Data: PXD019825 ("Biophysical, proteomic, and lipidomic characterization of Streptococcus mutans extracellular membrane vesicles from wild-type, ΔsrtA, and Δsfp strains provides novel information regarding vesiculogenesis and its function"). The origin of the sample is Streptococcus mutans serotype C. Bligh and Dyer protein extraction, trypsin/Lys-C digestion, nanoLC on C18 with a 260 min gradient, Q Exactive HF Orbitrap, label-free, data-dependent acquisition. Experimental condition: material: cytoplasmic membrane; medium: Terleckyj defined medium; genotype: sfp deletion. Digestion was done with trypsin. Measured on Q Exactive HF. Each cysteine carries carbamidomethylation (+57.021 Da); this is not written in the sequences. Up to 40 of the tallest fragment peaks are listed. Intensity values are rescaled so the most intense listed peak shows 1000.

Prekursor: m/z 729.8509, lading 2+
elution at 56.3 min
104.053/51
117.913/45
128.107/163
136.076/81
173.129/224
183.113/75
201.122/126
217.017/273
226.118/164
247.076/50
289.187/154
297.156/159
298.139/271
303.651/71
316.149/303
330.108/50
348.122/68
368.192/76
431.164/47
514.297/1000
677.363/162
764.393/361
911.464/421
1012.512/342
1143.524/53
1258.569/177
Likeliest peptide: VTDMTFSYPQAAK (0.99)
PTMs: none
Elemental formula: C65H99N15O21S
Calculated mass: 1457.6861 Da
Mass error: +0.8 ppm
Matched intensity: 86%
Source protein: ABC transporter ATP-binding protein (IGS65_002850, A0AAX1K4I5)
Precursor neutral mass: 1457.687 Da
Order not shown by the fragments: V1-T2, P9-Q10, A11-K13
Assignments: immonium M = 104.053 | immonium Y = 136.076 | a2 = 173.129 | b2-H2O = 183.113 | b2 = 201.122 | internal PQ = 226.118 | internal DM = 247.076 | y3 = 289.187 | internal PQA = 297.156 | b3-H2O = 298.139 | b3 = 316.149 | internal TDM = 348.122 | internal PQAA = 368.192 | y5 = 514.297 | y6 = 677.363 | y7 = 764.393 | y8 = 911.464 | y9 = 1012.512 | y11 = 1258.569